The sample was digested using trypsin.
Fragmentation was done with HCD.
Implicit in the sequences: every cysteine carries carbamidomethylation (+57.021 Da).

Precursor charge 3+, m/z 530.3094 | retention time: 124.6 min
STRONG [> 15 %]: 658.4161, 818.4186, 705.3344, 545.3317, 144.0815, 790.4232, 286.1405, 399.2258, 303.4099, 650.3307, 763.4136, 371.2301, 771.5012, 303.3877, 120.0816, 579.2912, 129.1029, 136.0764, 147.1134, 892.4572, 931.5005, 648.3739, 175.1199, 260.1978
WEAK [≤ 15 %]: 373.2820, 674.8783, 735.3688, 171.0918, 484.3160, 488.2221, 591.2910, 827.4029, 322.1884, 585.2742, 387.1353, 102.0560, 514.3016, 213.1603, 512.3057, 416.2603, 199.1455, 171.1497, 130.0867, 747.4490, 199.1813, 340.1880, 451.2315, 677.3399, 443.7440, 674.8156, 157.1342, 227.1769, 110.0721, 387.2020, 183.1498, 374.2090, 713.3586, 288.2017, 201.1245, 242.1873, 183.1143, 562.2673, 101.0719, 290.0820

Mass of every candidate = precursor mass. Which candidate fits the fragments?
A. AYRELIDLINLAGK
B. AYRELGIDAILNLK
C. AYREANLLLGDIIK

C

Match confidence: near certain, 99%
Fragment matches:
102.0560 → imm. E
129.1029 → y1-H2O
130.0867 → y1-NH3
136.0764 → imm. Y
147.1134 → y1
242.1873 → y2-H2O
260.1978 → y2
286.1405 → int. LGD
373.2820 → y3
399.2258 → int. LLGD
545.3317 → y5
591.2910 → b5
658.4161 → y6
677.3399 → a6
705.3344 → b6
771.5012 → y7
790.4232 → a7
818.4186 → b7
931.5005 → b8